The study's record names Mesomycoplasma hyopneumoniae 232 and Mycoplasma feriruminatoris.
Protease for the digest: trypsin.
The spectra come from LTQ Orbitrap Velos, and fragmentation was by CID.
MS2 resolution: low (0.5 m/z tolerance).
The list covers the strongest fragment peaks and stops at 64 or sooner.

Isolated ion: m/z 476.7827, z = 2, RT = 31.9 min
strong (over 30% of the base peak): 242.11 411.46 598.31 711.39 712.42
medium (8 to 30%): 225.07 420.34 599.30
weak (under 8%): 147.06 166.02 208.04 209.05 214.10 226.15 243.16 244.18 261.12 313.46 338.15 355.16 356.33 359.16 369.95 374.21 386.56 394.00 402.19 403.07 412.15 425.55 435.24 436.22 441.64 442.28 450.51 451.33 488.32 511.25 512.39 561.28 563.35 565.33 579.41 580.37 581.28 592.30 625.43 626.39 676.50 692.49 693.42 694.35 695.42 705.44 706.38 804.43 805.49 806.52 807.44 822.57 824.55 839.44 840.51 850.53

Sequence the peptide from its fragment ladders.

The precursor has m/z 476.7827 and charge 2+, which gives a neutral mass of 951.551 Da.

y ladder as read from the C-terminus, with water plus a proton (19.018) as the base:
y1 147.06: +128.04 = K/Q
y2 261.12: +114.06 = N
y3 374.21: +113.09 = L/I
y4 511.25: +137.04 = H
y5 598.31: +87.06 = S
y6 711.39: +113.08 = L/I
y7 839.44: +128.05 = K/Q
Last y -> MH+ (whole peptide): 113.12 = L/I

b series read N-terminus first; origin at a proton (1.007):
b2 242.11: +241.10 = a gap that could be K/Q + L/I
b3 355.16: +113.05 = L/I
b4 442.28: +87.12 = S
b5 579.41: +137.13 = H
b6 692.49: +113.08 = L/I
b7 806.52: +114.03 = N
Last b -> MH+ - H2O (whole peptide): 128.03 = K/Q

This spectrum was matched to IQISHLNK, which has a computed mass of 951.550 Da. These steps cannot tell L from I or K from Q.

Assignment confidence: secure, 99%
Peak annotations: [(147.06, "y1"), (261.12, "y2"), (374.21, "y3"), (511.25, "y4"), (598.31, "y5"), (711.39, "y6"), (839.44, "y7"), (420.34, "y7++"), (242.11, "b2"), (355.16, "b3"), (442.28, "b4"), (579.41, "b5"), (692.49, "b6"), (806.52, "b7"), (581.28, "y5-NH3"), (693.42, "y6-H2O"), (694.35, "y6-NH3"), (225.07, "b2-NH3"), (338.15, "b3-NH3"), (561.28, "b5-H2O"), (214.10, "a2"), (356.33, "b3 13C"), (512.39, "y4 13C"), (599.30, "y5 13C"), (695.42, "y6-NH3 13C"), (712.42, "y6 13C"), (840.51, "y7 13C")]